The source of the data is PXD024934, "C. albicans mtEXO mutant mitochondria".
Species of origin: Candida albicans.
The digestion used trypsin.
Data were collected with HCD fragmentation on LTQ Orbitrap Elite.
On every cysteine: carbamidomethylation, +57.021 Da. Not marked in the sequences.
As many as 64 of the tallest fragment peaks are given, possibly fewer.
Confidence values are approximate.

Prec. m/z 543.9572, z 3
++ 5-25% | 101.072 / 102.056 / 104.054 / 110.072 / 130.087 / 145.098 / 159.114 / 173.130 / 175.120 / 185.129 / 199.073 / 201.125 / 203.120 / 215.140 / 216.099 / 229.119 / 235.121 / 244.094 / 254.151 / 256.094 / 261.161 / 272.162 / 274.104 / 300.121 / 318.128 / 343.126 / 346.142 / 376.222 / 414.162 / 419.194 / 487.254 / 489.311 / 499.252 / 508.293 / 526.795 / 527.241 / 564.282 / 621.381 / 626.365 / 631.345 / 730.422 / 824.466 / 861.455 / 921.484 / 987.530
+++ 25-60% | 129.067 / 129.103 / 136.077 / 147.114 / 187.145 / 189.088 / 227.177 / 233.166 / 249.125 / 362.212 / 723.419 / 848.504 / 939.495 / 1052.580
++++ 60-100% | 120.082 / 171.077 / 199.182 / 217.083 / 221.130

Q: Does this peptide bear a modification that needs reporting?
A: Modifications to report: none.

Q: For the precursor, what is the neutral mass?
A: 1628.850 Da, calculated as (m/z − 1.00728) × 3.

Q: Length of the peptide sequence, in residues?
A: The peptide has 15 residues.

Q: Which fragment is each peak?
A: y1 +K 147.114 | y4 +GAT 376.222 | y5 +I 489.311 | y6 +H 626.365 | y7 +P 723.419 | y7++ 362.212 | y8 +T 824.466 | y9 +D 939.495 | y10 +I 1052.580 | y10++ 526.795 | b2 +TD 217.083 | b3 +T 318.128 | y1-H2O 129.103 | y1-NH3 130.087 | y9-H2O 921.484 | b2-H2O 199.073 | b3-H2O 300.121 | a2 189.088 | int(GA-CO) 101.072 | int(GA) 129.067 | int(II-CO) 199.182 | int(ID-CO) 201.125 | int(TF-CO) 221.130 | int(II) 227.177 | int(ID) 229.119 | int(FI-CO) 233.166 | int(PH) 235.121 | int(TF) 249.125 | int(FI) 261.161 | imm. H 110.072 | imm. F 120.082

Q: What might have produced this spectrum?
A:
* TDTFIIDTPHIGATK	high, 99%

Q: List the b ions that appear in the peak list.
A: b2 and b3.